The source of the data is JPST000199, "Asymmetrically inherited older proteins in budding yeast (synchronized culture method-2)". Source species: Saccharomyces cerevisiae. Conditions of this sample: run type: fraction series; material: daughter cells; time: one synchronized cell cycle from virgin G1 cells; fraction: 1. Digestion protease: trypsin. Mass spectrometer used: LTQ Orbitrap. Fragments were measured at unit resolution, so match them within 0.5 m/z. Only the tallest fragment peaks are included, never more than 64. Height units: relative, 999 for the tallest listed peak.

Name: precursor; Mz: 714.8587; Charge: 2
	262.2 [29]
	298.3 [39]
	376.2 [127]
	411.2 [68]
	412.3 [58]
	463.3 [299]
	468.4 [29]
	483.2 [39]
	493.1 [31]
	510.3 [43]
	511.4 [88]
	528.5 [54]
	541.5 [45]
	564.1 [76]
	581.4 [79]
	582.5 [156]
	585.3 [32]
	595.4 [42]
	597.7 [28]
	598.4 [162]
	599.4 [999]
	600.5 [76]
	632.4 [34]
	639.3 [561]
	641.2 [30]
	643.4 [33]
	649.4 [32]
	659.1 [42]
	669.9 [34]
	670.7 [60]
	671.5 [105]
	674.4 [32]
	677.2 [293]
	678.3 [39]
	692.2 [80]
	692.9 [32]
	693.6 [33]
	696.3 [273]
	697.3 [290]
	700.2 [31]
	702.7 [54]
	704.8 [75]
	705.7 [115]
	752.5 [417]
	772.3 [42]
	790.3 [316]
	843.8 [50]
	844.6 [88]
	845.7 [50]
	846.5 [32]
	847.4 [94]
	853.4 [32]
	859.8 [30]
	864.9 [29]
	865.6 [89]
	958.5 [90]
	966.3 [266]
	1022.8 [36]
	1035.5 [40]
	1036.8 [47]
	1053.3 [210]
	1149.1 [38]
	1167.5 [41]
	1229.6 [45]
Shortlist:
1. DFDDAIIGLSNSR[Label:13C(6)]	moderate
Observed mass: 1427.703 Da
Labelled peaks:
	262.2 [29] [unassigned]
	298.3 [39] [unassigned]
	376.2 [127] [unassigned]
	411.2 [68] [unassigned]
	412.3 [58] [unassigned]
	463.3 [299] [unassigned]
	468.4 [29] [unassigned]
	483.2 [39] [unassigned]
	493.1 [31] [b4]
	510.3 [43] [unassigned]
	511.4 [88] [unassigned]
	528.5 [54] [unassigned]
	541.5 [45] [unassigned]
	564.1 [76] [b5]
	581.4 [79] [unassigned]
	582.5 [156] [y5]
	585.3 [32] [unassigned]
	595.4 [42] [unassigned]
	597.7 [28] [unassigned]
	598.4 [162] [unassigned]
	599.4 [999] [unassigned]
	600.5 [76] [unassigned]
	632.4 [34] [unassigned]
	639.3 [561] [y6]
	641.2 [30] [unassigned]
	643.4 [33] [unassigned]
	649.4 [32] [unassigned]
	659.1 [42] [unassigned]
	669.9 [34] [unassigned]
	670.7 [60] [unassigned]
	671.5 [105] [unassigned]
	674.4 [32] [unassigned]
	677.2 [293] [b6]
	678.3 [39] [b6 isotope]
	692.2 [80] [unassigned]
	692.9 [32] [unassigned]
	693.6 [33] [unassigned]
	696.3 [273] [unassigned]
	697.3 [290] [unassigned]
	700.2 [31] [unassigned]
	702.7 [54] [unassigned]
	704.8 [75] [unassigned]
	705.7 [115] [precursor-H2O(2+)]
	752.5 [417] [y7]
	772.3 [42] [b7-H2O]
	790.3 [316] [b7]
	843.8 [50] [unassigned]
	844.6 [88] [unassigned]
	845.7 [50] [unassigned]
	846.5 [32] [unassigned]
	847.4 [94] [b8]
	853.4 [32] [unassigned]
	859.8 [30] [unassigned]
	864.9 [29] [unassigned]
	865.6 [89] [y8]
	958.5 [90] [unassigned]
	966.3 [266] [unassigned]
	1022.8 [36] [unassigned]
	1035.5 [40] [unassigned]
	1036.8 [47] [unassigned]
	1053.3 [210] [unassigned]
	1149.1 [38] [unassigned]
	1167.5 [41] [unassigned]
	1229.6 [45] [unassigned]